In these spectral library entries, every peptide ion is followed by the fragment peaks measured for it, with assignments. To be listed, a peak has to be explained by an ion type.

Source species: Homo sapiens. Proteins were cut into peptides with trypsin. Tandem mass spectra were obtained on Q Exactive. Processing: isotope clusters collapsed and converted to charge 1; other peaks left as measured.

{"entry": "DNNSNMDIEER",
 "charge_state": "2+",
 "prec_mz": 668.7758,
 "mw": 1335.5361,
 "m_z": [175.12,230.08,415.19,433.20,546.29,661.32,792.36,906.40,993.43],
 "h": [77,40,19,71,80,86,36,74,100],
 "assignment": ["y1","b2","y3-H2O","y3","y4","y5","y6","y7","y8"]}
How sure: confident